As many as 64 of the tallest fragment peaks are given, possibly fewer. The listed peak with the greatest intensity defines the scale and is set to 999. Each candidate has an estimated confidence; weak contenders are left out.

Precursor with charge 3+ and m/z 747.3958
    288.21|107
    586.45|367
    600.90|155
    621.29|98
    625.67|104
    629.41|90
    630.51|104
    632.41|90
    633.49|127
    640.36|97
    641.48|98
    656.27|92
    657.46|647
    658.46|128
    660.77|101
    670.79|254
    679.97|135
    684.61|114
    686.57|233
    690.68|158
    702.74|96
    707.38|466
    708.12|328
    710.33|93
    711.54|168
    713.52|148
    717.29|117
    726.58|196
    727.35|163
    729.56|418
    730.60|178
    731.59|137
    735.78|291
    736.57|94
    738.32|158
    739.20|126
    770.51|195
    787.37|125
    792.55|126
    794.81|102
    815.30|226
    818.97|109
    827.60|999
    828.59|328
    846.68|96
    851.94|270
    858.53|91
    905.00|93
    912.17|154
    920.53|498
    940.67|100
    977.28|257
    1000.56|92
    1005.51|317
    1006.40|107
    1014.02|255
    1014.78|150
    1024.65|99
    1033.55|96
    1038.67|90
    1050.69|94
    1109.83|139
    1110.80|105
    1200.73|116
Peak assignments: y2 at 288.21, y5 at 586.45, y6 at 657.46, y6 isotope at 658.46, b13++ at 707.38, y14++ at 713.52, y7 at 770.51, b15++ at 792.55, b16-H2O++ at 818.97, y8 at 827.60, y8 isotope at 828.59, b18++ at 920.53, y9 at 940.67, b19++ at 977.28, b9 at 1000.56, y19++ at 1014.02, b20-H2O++ at 1024.65, b20++ at 1033.55
Putative peptide: VNPIDFENAEGNLGLANALLR, 99%
Formula: C98H158N28O32
Calculated monoisotopic mass: 2239.1597 Da
Precursor error: +2.6 ppm
Observed mass: 2239.166 Da

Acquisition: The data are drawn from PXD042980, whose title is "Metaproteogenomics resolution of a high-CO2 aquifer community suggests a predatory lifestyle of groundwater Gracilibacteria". Recorded for this sample: organism: groundwater microbial community; material: filtered groundwater biomass; setting: high-CO2 cold-water geyser groundwater; extract: SDS protein extract, in-gel tryptic digest. The protease used was trypsin. Measured on LTQ Orbitrap Elite (CID). Low-resolution MS/MS; allow 0.5 m/z on fragment masses.